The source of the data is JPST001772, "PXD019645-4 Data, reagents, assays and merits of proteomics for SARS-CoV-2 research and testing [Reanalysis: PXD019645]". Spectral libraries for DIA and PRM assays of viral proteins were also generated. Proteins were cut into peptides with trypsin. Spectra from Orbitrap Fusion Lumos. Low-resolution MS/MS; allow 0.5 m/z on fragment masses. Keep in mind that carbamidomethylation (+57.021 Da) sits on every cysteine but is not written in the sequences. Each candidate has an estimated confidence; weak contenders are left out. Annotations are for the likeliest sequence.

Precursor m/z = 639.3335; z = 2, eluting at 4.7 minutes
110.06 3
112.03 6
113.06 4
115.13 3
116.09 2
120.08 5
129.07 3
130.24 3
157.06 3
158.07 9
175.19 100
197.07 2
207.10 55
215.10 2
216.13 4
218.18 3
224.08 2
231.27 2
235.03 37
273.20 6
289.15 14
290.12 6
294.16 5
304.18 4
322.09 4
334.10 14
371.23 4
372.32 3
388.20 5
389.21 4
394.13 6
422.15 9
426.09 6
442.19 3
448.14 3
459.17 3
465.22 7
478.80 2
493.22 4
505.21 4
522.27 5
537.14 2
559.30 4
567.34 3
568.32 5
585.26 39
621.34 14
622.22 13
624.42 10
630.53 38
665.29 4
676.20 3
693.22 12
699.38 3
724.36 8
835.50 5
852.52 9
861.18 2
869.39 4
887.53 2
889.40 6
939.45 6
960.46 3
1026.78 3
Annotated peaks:
- 120.08: immonium F
- 157.06: y1-H2O
- 158.07: y1-NH3
- 175.19: y1
- 207.10: a2
- 235.03: b2
- 290.12: y2
- 294.16: a3
- 304.18: b3-H2O
- 322.09: b3
- 389.21: y3
- 478.80: y8++
- 522.27: y9++
- 537.14: b5
- 567.34: y5-H2O
- 568.32: y5-NH3
- 585.26: y5
- 630.53: precursor-H2O++
- 665.29: a6
- 676.20: b6-NH3
- 693.22: b6
- 724.36: y6-NH3
- 869.39: y7
- 889.40: b8
- 939.45: y8-NH3
- 960.46: a9
Assignment: SFSSQRPVVDR
P(correct): 0.99
Competing matches: none close
PTMs: none; Formula: C54H88N18O18; Explained intensity: 65%; Bonds covered: 8 of 10; Neutral mass: 1276.652 Da; Order taken from the database: S1-F2, P7-V8